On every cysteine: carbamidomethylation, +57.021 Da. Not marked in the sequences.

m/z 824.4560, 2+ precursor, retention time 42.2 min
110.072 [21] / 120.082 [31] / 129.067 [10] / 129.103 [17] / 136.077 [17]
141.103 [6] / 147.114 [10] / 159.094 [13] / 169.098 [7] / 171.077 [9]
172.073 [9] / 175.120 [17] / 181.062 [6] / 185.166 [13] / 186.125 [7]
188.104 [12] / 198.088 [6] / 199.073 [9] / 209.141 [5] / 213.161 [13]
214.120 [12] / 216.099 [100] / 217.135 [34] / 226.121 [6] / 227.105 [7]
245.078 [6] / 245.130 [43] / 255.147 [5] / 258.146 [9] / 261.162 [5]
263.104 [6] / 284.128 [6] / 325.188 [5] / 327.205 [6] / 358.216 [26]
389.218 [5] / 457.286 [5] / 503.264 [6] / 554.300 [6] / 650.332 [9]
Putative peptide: TNIPFLVNVFNNQK (fairly high, 90%)
Molecular formula: C76H118N20O21 | Calculated mass: 1646.8780 Da | Precursor mass error: +11.8 ppm | Bond coverage: 5 of 13 | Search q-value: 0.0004 | Protein match: Pyruvate carboxylase (CSKR_100146, A0A8T1LZE6) | Protein positions: 464-477 | Taxon: Clonorchis sinensis | Observed mass: 1646.897 Da | Order not shown by the fragments: T1-N2, I3-V9, N12-Q13
Assignments: [(120.082, "imm F"), (129.103, "y1-H2O"), (147.114, "y1"), (188.104, "a2"), (198.088, "b2-H2O"), (199.073, "b2-NH3"), (216.099, "b2"), (258.146, "y2-NH3"), (325.188, "internal-NIP"), (327.205, "internal-LVN"), (358.216, "internal-IPF"), (389.218, "y3"), (457.286, "internal-PFLV"), (503.264, "y4"), (650.332, "y5")]

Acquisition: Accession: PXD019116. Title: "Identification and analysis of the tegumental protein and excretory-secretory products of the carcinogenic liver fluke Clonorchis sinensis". Species listed for the study: Rattus norvegicus and Clonorchis sinensis. Recorded for this sample: time: adult stage. Digested with trypsin. The data come from LTQ Orbitrap Elite.